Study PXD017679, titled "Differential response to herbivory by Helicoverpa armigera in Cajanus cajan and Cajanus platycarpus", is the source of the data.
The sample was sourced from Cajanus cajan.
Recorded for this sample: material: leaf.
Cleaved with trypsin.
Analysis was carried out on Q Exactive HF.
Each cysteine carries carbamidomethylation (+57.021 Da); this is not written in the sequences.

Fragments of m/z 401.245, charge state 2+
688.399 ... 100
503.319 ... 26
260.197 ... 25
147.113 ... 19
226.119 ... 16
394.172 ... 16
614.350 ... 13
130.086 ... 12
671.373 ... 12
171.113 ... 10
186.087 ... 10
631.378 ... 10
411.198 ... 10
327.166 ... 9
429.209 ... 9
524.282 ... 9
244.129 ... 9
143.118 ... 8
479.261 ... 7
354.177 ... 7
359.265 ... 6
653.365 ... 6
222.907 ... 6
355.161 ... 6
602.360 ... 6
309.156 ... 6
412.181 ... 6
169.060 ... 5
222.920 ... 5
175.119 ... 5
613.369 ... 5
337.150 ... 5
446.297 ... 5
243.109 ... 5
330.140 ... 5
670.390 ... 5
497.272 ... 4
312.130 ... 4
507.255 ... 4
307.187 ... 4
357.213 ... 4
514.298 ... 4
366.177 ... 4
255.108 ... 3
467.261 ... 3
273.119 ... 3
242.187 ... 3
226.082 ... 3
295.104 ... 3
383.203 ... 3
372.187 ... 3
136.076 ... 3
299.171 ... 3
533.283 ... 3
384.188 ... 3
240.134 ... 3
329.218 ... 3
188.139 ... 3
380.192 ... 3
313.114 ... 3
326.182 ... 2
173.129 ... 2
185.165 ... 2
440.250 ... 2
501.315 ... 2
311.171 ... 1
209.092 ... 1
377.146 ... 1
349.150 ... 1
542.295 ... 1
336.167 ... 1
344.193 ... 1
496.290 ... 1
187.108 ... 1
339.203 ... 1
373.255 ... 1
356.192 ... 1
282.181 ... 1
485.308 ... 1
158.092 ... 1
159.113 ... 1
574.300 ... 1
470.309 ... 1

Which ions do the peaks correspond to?
y1	147.113
y2	260.197
y3	359.265
y4	446.297
y5	503.319
y6	631.378
y7	688.399
b2	171.113
b3	299.171
b4	356.192
b6	542.295
y1-NH3	130.086
y2-H2O	242.187
y5-H2O	485.308
y6-H2O	613.369
y6-NH3	614.350
y6-H2O(2+)	307.187
y7-H2O	670.390
y7-NH3	671.373
b6-H2O	524.282
a2	143.118
a6	514.298
GQ-CO internal	158.092
SV-CO internal	159.113
GQ internal	186.087
SV internal	187.108
GSV-H2O internal	226.119
GQG internal	243.109
GSV internal	244.129
QGS-H2O internal	255.108
QGS internal	273.119
GQGS internal	330.140
GSVI internal	357.213
QGSV internal	372.187

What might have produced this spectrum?
IGQGSVIK
Chance of being right: 99%

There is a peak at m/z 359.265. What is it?
m/z 359.265 is identified as y3, representing the last 3 residues (VIK), charge 1+.